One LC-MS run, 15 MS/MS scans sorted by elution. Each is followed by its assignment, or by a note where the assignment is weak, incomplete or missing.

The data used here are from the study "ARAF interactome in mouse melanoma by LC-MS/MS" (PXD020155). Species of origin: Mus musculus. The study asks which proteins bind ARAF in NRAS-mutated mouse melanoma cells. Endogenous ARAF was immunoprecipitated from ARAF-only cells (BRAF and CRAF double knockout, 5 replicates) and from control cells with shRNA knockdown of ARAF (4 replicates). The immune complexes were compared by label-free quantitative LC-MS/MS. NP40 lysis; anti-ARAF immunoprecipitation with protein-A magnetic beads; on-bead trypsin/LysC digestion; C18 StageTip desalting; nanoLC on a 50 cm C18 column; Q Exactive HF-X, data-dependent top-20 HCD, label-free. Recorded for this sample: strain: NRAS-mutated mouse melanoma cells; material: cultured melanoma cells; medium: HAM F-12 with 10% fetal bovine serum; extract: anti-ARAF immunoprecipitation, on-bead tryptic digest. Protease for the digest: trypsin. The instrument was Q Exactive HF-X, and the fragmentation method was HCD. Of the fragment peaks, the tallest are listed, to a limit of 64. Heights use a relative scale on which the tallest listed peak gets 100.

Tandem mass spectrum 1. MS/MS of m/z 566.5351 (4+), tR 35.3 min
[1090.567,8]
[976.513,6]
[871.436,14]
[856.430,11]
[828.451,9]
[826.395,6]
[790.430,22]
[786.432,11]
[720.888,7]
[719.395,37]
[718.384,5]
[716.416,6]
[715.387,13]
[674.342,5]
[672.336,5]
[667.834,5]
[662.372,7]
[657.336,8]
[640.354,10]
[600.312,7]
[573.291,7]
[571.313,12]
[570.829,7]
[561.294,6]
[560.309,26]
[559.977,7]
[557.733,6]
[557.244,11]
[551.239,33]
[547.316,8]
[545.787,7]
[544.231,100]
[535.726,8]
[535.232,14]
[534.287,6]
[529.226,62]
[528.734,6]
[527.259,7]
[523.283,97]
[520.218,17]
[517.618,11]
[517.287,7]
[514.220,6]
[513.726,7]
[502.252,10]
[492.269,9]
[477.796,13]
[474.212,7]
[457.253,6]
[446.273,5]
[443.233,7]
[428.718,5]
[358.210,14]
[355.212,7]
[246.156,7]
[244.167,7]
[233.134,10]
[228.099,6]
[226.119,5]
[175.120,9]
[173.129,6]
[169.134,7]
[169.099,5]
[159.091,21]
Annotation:
159.091  imm W
355.212  y_3
428.718  b_7++
492.269  y_4
545.787  y_10++
640.354  b_5
662.372  y_6
719.395  y_7
790.430  y_8
856.430  b_7
976.513  y_9
1090.567  y_10
Peptide matches:
  LNRQQTDM[Oxidation]AVNWAGGLHHAK, 90%
Calculated monoisotopic mass: 2262.1076 Da | Matched intensity: 18% | Backbone bonds with an ion: 9 of 19 | Protein match: Histone deacetylase 2 (Hdac2, P70288) | Observed mass: 2262.111 Da

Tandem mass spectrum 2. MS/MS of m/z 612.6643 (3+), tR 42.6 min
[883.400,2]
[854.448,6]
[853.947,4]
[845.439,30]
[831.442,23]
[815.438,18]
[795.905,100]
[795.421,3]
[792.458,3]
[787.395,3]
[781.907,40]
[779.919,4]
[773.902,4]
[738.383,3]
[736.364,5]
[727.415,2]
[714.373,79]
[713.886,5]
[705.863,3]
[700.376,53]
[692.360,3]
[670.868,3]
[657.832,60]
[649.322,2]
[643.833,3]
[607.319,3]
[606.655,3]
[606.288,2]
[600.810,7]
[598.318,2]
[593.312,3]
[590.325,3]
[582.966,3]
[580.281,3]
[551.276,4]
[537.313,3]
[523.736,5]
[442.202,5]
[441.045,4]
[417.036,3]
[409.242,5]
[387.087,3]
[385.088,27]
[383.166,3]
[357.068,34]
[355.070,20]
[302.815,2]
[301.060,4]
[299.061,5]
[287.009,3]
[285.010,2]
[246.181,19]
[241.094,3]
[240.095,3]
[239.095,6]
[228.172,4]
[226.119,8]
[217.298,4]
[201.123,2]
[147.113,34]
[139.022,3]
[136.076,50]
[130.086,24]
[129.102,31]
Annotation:
129.102  y_1-H2O
130.086  y_1-NH3
136.076  imm Y
147.113  y_1
228.172  y_2-H2O
246.181  y_2
383.166  b_3
409.242  y_3
537.313  y_13+++
551.276  b_9++
600.810  b_10++
606.655  prec-H2O+++
649.322  b_11-NH3++
657.832  b_11++
670.868  y_11++
705.863  b_12-NH3++
714.373  b_12++
727.415  y_12++
787.395  b_13-NH3++
792.458  y_7
795.905  b_13++
845.439  b_14++
Peptide matches:
  [Gln->pyro-Glu]-QDRITRYQGVNLYVK, 99%
Calculated monoisotopic mass: 1834.9690 Da | Matched intensity: 58% | Backbone bonds with an ion: 10 of 14 | Protein match: Polyadenylate-binding protein 1 (Pabpc1, P29341) | Observed mass: 1834.971 Da

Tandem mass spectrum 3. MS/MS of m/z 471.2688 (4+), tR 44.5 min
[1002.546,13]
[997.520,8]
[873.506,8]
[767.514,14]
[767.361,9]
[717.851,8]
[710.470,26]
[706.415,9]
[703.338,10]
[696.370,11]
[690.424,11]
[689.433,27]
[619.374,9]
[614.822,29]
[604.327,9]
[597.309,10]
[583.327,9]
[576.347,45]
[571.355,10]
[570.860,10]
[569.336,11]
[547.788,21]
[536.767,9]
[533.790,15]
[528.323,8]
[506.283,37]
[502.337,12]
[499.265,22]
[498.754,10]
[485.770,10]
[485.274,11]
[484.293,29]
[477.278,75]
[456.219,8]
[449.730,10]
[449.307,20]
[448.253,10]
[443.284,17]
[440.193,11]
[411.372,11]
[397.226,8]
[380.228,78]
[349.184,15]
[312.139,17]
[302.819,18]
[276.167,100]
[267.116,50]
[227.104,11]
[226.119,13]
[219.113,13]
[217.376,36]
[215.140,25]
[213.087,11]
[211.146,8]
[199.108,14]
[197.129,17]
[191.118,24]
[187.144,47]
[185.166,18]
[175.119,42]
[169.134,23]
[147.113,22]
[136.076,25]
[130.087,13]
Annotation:
130.087  y_1-NH3
147.113  y_1
443.284  y_8++
449.730  b_8++
477.278  y_4
484.293  y_9-NH3++
499.265  b_9++
547.788  b_10++
576.347  y_5
597.309  b_11++
689.433  y_6
767.361  b_7-H2O
997.520  b_9
Peptide matches:
  AGHFDKEIVPVLVSSRK, 90%
Calculated monoisotopic mass: 1881.0472 Da | Matched intensity: 24% | Backbone bonds with an ion: 7 of 16 | Observed mass: 1881.046 Da

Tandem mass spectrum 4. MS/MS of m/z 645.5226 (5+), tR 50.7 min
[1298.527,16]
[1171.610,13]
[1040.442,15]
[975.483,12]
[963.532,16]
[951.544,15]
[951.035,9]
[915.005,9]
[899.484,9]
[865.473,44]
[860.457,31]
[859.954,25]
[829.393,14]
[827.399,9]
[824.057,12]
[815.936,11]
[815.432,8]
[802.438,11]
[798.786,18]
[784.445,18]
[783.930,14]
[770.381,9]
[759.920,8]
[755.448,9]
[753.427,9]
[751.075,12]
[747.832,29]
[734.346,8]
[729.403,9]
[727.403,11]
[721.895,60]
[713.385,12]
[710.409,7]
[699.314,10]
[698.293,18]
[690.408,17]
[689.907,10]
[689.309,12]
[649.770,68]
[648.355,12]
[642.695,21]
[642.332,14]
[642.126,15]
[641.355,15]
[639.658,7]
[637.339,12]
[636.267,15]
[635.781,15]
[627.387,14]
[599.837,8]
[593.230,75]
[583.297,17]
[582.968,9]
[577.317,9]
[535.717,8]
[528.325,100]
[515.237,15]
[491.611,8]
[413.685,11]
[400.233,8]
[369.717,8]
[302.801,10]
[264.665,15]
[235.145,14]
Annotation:
264.665  y_4++
369.717  y_6-NH3++
413.685  b_7++
515.237  b_4
528.325  y_4
535.717  b_9++
577.317  y_15+++
593.230  b_10++
627.387  y_5
642.126  prec-NH3^5
642.332  prec-NH3^5 isotope
642.695  y_17+++
649.770  b_11++
689.309  b_6
698.293  b_12++
727.403  y_13++
747.832  b_13++
755.448  y_6
783.930  y_14++
865.473  y_15++
915.005  y_16++
963.532  y_17++
1298.527  b_11
Peptide matches:
  RGWDSSHEDDLPVYLARPGTTDQVPRQK, 90%
Calculated monoisotopic mass: 3222.5806 Da | Matched intensity: 50% | Backbone bonds with an ion: 13 of 27 | Protein match: Dihydropyrimidinase-like 3 (Dpysl3, E9PWE8) | Observed mass: 3222.577 Da

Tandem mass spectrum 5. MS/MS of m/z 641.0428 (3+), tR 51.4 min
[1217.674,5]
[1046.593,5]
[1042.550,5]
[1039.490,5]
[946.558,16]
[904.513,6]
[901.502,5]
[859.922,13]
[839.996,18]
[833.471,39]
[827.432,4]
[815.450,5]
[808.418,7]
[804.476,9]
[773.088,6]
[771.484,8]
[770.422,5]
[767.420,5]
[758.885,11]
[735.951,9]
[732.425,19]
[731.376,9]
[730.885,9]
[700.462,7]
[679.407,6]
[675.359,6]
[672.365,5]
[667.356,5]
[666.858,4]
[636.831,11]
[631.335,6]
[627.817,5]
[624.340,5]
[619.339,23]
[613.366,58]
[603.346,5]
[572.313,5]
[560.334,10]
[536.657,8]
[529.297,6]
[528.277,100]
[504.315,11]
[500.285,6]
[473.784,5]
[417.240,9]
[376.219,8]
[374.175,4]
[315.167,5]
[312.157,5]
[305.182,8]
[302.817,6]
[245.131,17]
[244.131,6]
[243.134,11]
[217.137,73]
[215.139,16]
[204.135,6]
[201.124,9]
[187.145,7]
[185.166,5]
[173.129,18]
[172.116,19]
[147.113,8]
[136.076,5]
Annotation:
147.113  y_1
204.135  y_2
215.139  a_2
243.134  b_2
536.657  y_15+++
560.334  y_16+++
603.346  y_17+++
666.858  b_13-NH3++
667.356  b_13-NH3++ isotope
679.407  y_13++
735.951  y_14++
771.484  y_8
804.476  y_15++
839.996  y_16++
904.513  y_17++
Peptide matches:
  LEAHIRVPSFAAGRVIGK, 90%
Calculated monoisotopic mass: 1920.1057 Da | Matched intensity: 17% | Backbone bonds with an ion: 8 of 17 | Protein match: Insulin-like growth factor 2 mRNA-binding protein 3 (Igf2bp3, Q9CPN8) | Observed mass: 1920.107 Da

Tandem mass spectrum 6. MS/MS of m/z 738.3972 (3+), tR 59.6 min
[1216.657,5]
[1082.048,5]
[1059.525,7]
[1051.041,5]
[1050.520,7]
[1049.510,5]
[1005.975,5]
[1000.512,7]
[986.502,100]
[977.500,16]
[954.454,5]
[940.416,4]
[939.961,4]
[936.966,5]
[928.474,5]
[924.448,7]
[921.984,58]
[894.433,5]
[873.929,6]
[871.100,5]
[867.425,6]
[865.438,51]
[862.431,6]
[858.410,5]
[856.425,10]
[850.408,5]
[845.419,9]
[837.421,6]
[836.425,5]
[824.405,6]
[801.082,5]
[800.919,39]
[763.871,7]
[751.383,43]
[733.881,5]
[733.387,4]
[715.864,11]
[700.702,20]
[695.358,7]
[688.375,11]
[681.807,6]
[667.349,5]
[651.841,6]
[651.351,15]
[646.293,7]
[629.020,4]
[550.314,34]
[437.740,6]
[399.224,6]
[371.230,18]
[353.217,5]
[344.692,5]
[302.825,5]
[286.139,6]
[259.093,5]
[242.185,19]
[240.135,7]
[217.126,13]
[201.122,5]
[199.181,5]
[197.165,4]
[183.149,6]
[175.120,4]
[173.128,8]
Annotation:
175.120  y_1
242.185  b_2
353.217  b_3-H2O
371.230  b_3
550.314  y_9++
651.351  y_11++
700.702  y_18+++
715.864  y_12++
751.383  y_13++
800.919  y_14++
856.425  y_15-H2O++
865.438  y_15++
921.984  y_16++
977.500  y_17-H2O++
986.502  y_17++
Peptide matches:
  LKELEVAESDGQVELERLR, 99%
Calculated monoisotopic mass: 2212.1699 Da | Matched intensity: 61% | Backbone bonds with an ion: 10 of 18 | Protein match: Hsp90 co-chaperone Cdc37 (Cdc37, Q61081) | Observed mass: 2212.170 Da

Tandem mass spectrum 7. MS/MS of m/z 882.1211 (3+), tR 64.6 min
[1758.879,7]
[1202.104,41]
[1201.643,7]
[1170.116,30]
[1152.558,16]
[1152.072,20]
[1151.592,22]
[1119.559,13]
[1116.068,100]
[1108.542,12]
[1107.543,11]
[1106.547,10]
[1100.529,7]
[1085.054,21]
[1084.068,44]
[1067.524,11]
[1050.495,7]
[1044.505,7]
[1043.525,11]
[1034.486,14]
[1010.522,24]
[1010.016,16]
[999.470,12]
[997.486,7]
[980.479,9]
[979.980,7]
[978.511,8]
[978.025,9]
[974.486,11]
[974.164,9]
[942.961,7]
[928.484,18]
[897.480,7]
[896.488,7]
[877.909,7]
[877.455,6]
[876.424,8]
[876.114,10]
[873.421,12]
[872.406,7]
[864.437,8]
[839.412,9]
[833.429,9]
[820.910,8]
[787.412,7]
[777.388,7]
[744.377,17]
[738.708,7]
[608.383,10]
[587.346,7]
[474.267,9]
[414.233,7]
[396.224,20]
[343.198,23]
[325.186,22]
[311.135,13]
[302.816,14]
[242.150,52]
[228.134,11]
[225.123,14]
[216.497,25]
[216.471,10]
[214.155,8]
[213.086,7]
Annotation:
213.086  internal PD
214.155  a_2
225.123  b_2-NH3
242.150  b_2
325.186  b_3-H2O
343.198  b_3
396.224  b_4-H2O
414.233  b_4
474.267  y_4
587.346  y_5
873.421  b_16++
876.114  prec-H2O+++
896.488  y_17-CH4SO++
928.484  y_17++
978.025  y_18-CH4SO++
1010.016  y_18++
1010.522  y_18++ isotope
1067.524  y_19++
1084.068  y_20-CH4SO++
1107.543  y_20-NH3++
1116.068  y_20++
1151.592  y_21++
1202.104  y_22++
Peptide matches:
  LQTAPDYGQGM[Oxidation]NPISRLAQIQQAK, 90%
Calculated monoisotopic mass: 2643.3439 Da | Matched intensity: 53% | Backbone bonds with an ion: 9 of 23 | Protein match: Double-stranded RNA-binding protein Staufen homolog 1 (Stau1, Q3UKX3) | Observed mass: 2643.341 Da

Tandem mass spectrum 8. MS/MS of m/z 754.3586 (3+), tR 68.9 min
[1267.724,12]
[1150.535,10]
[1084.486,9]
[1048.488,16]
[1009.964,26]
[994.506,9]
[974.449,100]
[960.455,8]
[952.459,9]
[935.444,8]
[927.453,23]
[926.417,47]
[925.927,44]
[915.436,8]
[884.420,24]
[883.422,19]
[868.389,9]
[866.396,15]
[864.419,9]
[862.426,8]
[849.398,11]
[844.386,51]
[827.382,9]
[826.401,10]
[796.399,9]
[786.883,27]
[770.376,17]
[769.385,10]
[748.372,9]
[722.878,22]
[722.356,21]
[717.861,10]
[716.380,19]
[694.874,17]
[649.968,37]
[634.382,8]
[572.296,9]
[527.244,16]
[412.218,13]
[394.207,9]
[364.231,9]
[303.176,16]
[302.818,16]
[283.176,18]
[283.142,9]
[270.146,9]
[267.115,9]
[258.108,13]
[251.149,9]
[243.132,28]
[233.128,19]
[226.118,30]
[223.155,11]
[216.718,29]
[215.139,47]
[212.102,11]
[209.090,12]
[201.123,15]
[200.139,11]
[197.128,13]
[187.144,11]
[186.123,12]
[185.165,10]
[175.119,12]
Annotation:
175.119  y_1
215.139  a_2
243.132  b_2
572.296  y_10++
649.968  y_16+++
722.356  y_12++
786.883  y_13++
844.386  y_14++
925.927  y_15++
974.449  y_16++
1009.964  y_17++
Peptide matches:
  ELAPYDENWFYTRAASTAR, 90%
Calculated monoisotopic mass: 2260.0549 Da | Matched intensity: 36% | Backbone bonds with an ion: 8 of 18 | Protein match: Small ribosomal subunit protein eS19 (Rps19, Q9CZX8) | Observed mass: 2260.054 Da

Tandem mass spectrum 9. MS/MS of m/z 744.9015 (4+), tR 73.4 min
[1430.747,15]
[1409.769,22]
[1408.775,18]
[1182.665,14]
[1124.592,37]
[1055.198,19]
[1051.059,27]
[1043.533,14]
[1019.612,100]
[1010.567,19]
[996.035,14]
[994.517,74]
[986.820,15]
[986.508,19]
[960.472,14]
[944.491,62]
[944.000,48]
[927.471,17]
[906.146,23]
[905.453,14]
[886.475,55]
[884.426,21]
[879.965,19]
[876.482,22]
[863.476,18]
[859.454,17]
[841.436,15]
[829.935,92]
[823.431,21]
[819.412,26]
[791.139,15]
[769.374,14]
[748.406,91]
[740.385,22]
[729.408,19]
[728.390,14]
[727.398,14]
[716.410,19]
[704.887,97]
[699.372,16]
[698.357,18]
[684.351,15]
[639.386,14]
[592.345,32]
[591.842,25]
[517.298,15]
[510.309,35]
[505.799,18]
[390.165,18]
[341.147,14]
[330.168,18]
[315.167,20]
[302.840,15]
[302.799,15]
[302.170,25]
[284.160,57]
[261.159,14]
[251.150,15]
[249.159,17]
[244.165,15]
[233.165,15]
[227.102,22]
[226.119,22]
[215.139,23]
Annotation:
215.139  internal TL
227.102  internal PE
233.165  internal LF-CO
261.159  internal LF
284.160  b_3-H2O
302.170  b_3
315.167  internal INS
330.168  internal LTD
390.165  internal PEY
510.309  y_9++
591.842  y_10++
592.345  y_10++ isotope
704.887  y_12++
729.408  b_7
748.406  y_13++
829.935  y_14++
859.454  b_8-NH3
876.482  b_8
886.475  y_15++
944.000  y_16++
994.517  y_17++
1019.612  y_9
1051.059  y_18++
1124.592  y_19++
1182.665  y_10
1408.775  y_12
1409.769  y_12 isotope
Peptide matches:
  STLINSLFLTDLYSPEYPGPSHRIKK, 90%
Calculated monoisotopic mass: 2975.5757 Da | Matched intensity: 61% | Backbone bonds with an ion: 11 of 25 | Protein match: Septin-7 (Septin7, O55131) | Observed mass: 2975.577 Da

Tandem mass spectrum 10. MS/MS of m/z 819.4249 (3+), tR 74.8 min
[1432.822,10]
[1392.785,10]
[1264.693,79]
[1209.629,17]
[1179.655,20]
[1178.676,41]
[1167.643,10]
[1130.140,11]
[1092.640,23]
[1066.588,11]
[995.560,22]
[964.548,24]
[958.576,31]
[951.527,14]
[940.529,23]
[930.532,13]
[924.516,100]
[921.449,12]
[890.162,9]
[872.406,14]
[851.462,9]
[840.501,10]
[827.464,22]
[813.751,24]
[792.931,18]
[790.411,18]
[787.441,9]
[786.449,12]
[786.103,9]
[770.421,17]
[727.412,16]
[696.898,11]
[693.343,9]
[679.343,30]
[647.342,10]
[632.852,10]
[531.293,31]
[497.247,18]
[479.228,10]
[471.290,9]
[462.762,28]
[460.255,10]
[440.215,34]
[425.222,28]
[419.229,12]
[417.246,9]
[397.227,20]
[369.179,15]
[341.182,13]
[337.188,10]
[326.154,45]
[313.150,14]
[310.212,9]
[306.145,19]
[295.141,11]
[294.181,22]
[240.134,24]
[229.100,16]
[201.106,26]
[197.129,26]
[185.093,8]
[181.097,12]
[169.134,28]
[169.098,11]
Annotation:
497.247  y_4-NH3
693.343  b_12++
790.411  b_14-H2O++
792.931  y_13++
813.751  prec-NH3+++
872.406  b_8
Peptide matches:
  RAGELTEDEVERVITIMQNPR, 60%
  something unlisted, 40%
Observed mass: 2455.253 Da

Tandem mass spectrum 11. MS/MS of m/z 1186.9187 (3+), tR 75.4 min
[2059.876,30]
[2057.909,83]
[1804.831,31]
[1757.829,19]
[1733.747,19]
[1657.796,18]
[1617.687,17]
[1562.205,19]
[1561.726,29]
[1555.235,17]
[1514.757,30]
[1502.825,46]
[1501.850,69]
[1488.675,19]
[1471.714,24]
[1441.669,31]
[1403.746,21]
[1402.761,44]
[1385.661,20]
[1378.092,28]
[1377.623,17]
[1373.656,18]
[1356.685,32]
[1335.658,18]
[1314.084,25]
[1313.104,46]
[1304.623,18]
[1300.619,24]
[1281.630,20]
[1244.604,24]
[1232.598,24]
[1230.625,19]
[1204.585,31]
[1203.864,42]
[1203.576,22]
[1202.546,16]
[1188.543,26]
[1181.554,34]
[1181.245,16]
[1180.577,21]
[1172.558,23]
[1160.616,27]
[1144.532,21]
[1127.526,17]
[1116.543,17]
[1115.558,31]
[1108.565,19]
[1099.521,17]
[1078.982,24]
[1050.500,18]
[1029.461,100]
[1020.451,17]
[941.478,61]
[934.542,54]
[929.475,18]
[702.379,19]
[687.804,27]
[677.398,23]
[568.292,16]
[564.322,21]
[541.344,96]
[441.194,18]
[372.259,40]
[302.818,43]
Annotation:
372.259  y_3
441.194  internal PLDD
564.322  b_5
568.292  internal PEIEV
677.398  b_6
934.542  b_8
1020.451  y_18-H2O++
1029.461  y_18++
1078.982  y_19++
1115.558  y_10
1160.616  b_10
1181.245  prec-NH3+++
1244.604  y_11
1313.104  y_23++
1373.656  y_12
1377.623  y_24++
1402.761  b_12
1441.669  y_25++
1488.675  y_13
1501.850  b_13
2057.909  y_18
Peptide matches:
  VFFGLLKEPEIEVPLDDEDEEGENEEGKPKK, 90%
Calculated monoisotopic mass: 3557.7301 Da | Matched intensity: 39% | Backbone bonds with an ion: 12 of 30 | Protein match: Transcription initiation factor TFIID subunit 5 (Taf5, Q8C092) | Observed mass: 3557.734 Da

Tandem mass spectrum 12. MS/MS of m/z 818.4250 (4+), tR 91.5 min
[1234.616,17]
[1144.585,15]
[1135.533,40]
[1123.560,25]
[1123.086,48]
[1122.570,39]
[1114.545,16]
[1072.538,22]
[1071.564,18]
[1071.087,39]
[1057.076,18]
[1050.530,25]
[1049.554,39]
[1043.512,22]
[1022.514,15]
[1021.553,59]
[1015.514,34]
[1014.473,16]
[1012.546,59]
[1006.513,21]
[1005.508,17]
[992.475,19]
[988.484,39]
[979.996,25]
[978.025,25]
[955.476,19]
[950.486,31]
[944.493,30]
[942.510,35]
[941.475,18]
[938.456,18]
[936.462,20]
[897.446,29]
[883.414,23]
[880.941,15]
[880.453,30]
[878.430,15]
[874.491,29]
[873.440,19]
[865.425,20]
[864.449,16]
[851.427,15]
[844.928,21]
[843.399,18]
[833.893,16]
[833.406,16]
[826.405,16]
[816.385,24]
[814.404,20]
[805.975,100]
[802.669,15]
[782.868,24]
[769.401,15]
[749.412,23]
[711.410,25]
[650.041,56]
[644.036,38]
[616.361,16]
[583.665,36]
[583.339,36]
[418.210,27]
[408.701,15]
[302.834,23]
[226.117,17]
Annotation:
782.868  y_14++
833.406  y_15++
851.427  b_8
897.446  y_16++
950.486  b_9
988.484  y_9-H2O
1006.513  y_9
1049.554  b_10
Peptide matches:
  ALTGHLEEVVLAMLKTPAQFDADELRGAM[Oxidation]K, 60%
  something unlisted, 40%
Observed mass: 3269.671 Da

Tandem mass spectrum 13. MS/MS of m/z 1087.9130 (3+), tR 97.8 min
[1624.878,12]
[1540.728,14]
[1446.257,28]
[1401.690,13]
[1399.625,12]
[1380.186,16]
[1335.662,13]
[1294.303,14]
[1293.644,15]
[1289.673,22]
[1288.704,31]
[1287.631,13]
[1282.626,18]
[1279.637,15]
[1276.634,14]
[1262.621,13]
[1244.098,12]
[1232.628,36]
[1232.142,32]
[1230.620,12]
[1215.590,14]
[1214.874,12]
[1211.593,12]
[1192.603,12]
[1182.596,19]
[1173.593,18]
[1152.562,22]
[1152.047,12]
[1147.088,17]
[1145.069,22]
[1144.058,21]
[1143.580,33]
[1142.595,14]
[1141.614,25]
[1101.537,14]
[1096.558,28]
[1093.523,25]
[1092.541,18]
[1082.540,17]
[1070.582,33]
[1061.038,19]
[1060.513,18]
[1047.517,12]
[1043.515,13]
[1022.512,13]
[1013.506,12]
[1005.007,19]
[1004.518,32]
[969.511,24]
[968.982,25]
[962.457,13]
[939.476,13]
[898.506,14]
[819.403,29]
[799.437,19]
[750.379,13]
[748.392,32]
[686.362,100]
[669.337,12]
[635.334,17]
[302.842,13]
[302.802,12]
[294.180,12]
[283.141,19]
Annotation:
283.141  b_3-H2O
669.337  y_5-NH3
686.362  y_5
799.437  y_6
819.403  b_15++
898.506  y_7
968.982  b_18++
1004.518  b_19++
1061.038  b_20++
1070.582  y_9
1096.558  b_21++
1141.614  y_10
1147.088  b_22++
1173.593  b_23-H2O++
1182.596  b_23++
1192.603  b_11-NH3
1232.142  b_24++
1288.704  b_25++
1624.878  y_15
Peptide matches:
  AQTAPNKDVQREIADLGEALATAVIPQWQK, 90%
Calculated monoisotopic mass: 3260.7153 Da | Matched intensity: 40% | Backbone bonds with an ion: 9 of 29 | Protein match: Alanine--tRNA ligase, cytoplasmic (Aars1, Q8BGQ7) | Observed mass: 3260.717 Da

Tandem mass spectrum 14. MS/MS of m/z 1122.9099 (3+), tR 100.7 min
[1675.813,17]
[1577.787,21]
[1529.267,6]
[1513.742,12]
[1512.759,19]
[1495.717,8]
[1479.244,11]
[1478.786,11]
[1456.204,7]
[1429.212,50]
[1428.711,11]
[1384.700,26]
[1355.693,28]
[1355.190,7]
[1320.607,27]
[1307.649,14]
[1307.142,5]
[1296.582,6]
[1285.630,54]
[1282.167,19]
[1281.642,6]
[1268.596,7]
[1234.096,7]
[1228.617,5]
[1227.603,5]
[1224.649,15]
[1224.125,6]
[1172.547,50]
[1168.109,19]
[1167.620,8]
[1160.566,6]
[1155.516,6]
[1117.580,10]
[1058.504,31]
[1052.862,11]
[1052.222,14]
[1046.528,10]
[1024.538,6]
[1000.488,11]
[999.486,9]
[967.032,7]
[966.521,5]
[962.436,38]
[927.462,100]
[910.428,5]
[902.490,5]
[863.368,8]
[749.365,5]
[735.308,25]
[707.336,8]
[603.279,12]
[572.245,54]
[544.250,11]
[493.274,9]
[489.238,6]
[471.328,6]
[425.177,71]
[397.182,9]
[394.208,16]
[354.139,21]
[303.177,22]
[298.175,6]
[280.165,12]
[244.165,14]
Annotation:
244.165  y_2
394.208  b_4-H2O
471.328  y_4
493.274  b_5-H2O
966.521  y_17++
1167.620  y_21++
1224.125  y_22++
1281.642  y_23++
1355.190  y_24++
1355.693  b_24++
1428.711  y_25++
1512.759  b_27++
Peptide matches:
  VNPTVFFDITADDEPLGRVSFELFADKVPK, 90%
Calculated monoisotopic mass: 3365.7184 Da | Matched intensity: 13% | Backbone bonds with an ion: 10 of 29 | Protein match: Peptidyl-prolyl cis-trans isomerase A (Ppia, P17742) | Observed mass: 3365.708 Da

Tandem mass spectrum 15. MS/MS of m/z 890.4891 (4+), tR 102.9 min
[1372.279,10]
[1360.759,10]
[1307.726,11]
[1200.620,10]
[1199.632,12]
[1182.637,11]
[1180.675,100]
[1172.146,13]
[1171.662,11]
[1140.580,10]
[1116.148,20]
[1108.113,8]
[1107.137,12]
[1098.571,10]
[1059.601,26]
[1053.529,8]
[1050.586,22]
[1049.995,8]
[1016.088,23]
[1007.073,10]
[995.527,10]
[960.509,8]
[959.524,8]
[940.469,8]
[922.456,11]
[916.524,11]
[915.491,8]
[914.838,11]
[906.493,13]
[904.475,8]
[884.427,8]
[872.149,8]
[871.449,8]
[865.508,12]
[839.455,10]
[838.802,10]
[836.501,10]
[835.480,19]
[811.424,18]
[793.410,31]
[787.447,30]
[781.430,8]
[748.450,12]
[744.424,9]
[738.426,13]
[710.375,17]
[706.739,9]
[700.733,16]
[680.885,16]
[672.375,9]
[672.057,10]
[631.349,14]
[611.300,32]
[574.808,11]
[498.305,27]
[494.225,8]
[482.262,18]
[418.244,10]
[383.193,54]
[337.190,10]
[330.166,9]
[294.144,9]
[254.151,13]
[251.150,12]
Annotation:
251.150  internal LH
254.151  internal PGV
330.166  internal SEI
383.193  internal EPGV
418.244  b_7++
482.262  internal PGVEV
498.305  b_4
574.808  b_10++
631.349  b_11++
672.375  b_12-NH3++
680.885  b_12++
706.739  b_19+++
744.424  b_20+++
748.450  b_6
787.447  b_21+++
835.480  b_7
838.802  b_23+++
865.508  b_15++
914.838  b_25+++
1007.073  b_18-H2O++
1016.088  b_18++
1050.586  b_19-H2O++
1059.601  b_19++
1107.137  b_20-H2O++
1116.148  b_20++
1171.662  b_21-H2O++
1172.146  b_21-NH3++
1180.675  b_21++
1199.632  y_12
1360.759  b_12
Peptide matches:
  RLIDLHSPSEIVKQITSISIEPGVEVEVTIADA, 90%
Calculated monoisotopic mass: 3557.9192 Da | Matched intensity: 60% | Backbone bonds with an ion: 13 of 32 | Protein match: Small ribosomal subunit protein uS10 (Rps20, P60867) | Observed mass: 3557.927 Da